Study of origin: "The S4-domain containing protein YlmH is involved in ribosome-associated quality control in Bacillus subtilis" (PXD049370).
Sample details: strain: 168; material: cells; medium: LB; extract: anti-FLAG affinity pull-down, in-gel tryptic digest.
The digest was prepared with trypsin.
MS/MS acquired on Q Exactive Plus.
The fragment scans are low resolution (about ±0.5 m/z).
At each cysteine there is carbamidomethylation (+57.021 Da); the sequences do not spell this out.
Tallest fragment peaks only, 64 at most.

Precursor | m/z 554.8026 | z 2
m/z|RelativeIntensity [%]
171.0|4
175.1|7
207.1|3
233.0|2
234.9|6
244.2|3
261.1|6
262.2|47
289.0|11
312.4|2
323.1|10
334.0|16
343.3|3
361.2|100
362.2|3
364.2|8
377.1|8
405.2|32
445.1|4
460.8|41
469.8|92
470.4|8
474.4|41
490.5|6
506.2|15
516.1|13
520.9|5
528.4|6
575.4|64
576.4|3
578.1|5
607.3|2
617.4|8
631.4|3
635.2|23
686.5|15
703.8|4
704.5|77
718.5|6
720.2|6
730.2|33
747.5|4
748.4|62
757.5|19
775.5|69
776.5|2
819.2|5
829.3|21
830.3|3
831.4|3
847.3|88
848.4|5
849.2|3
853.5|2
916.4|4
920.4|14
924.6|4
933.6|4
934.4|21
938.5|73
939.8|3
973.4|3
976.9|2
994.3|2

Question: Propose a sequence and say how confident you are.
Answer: GIYAETLVSR - high, 99%

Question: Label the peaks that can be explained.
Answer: {"171.0": "b2", "175.1": "y1", "244.2": "y2-H2O", "262.2": "y2", "334.0": "b3", "361.2": "y3", "362.2": "y3 iso1", "377.1": "a4", "405.2": "b4", "469.8": "y8^2", "474.4": "y4", "506.2": "a5", "516.1": "b5-H2O", "575.4": "y5", "576.4": "y5 iso1", "607.3": "a6", "617.4": "b6-H2O", "635.2": "b6", "704.5": "y6", "748.4": "b7", "757.5": "y7-H2O", "775.5": "y7", "776.5": "y7 iso1", "829.3": "b8-H2O", "830.3": "b8-H2O iso1", "847.3": "b8", "848.4": "b8 iso1", "916.4": "b9-H2O", "920.4": "y8-H2O", "934.4": "b9", "938.5": "y8"}

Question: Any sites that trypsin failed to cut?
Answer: No missed cleavages.

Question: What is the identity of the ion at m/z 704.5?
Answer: The m/z 704.5 peak is y6, meaning the last 6 residues (ETLVSR), charge 1+.

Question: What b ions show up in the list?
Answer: b2, b3, b4, b6, b7, b8 and b9.